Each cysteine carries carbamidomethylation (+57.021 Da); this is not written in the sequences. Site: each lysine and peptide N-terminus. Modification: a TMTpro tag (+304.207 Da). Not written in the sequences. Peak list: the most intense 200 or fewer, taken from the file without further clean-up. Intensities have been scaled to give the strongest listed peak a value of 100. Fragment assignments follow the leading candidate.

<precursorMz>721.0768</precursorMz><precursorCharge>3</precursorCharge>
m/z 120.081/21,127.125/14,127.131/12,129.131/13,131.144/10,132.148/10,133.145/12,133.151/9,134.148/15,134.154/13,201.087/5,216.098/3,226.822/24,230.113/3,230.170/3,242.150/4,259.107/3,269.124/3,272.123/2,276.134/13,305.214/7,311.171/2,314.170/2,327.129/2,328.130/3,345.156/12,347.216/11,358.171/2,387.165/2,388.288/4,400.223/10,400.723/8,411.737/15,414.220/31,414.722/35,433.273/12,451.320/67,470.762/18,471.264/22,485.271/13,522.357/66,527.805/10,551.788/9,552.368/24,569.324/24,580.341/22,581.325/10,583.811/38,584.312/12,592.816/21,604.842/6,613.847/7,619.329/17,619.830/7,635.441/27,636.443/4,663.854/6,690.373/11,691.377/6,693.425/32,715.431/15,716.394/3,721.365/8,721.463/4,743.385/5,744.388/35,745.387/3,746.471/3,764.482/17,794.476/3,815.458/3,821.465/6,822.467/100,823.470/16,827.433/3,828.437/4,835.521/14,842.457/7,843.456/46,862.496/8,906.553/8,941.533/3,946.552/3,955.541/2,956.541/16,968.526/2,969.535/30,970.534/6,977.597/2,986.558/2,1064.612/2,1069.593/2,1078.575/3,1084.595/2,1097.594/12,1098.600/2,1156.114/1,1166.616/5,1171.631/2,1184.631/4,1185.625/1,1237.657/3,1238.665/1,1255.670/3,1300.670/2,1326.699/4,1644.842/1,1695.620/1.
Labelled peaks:
451.320 y_1
522.357 y_2
635.441 y_3
764.482 y_4
835.521 y_5
906.553 y_6
977.597 y_7
433.273 b_1
580.341 b_2
693.425 b_3
822.467 b_4
969.535 b_5
1097.594 b_6
1184.631 b_7
1255.670 b_8
1326.699 b_9
746.471 y_4-H2O
1166.616 b_7-H2O
1237.657 b_8-H2O
794.476 a_4
1069.593 a_6
201.087 int. AE
216.098 int. QS
230.113 int. SAA
272.123 int. AAE
276.134 int. FQ
314.170 int. AEL
358.171 int. QSAA
120.081 F immonium
305.214 whole tag
127.125 reporter ion
127.131 reporter ion
129.131 reporter ion
131.144 reporter ion
132.148 reporter ion
133.145 reporter ion
133.151 reporter ion
134.148 reporter ion
134.154 reporter ion
636.443 y_3 iso1
823.470 b_4 iso1
970.534 b_5 iso1
1098.600 b_6 iso1
1185.625 b_7 iso1
1238.665 b_8-H2O iso1
Plausible peptides:
#1 QFLEFQSAAAELAK, probability 99%
Mods: only the fixed ones; Formula: C87[13C]14H159N19[15N]4O28; Calculated monoisotopic mass: 2160.2076 Da; Error: +0.4 ppm; Share of listed intensity explained: 50%; Observed mass: 2160.209 Da
Likely interfering peptide: EFYVLQSEFYTK (3+), giving y_2 552.368, b_2 581.325, y_3 715.431, b_3 744.388, b_4 843.456, y_4 862.496, b_5 956.541, y_6 1078.575, b_6 1084.595, b_7 1171.631, b_8 1300.670

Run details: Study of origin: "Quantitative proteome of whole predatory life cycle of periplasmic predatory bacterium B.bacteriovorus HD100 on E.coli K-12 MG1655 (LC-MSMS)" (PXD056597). The sample was sourced from Bdellovibrio bacteriovorus HD100. Experimental condition: strain: HD100 and K-12 MG1655; material: cell pellet; genotype: wild type; medium: Ca/HEPES buffer. Digestion: trypsin. Instrument: Orbitrap Fusion Lumos.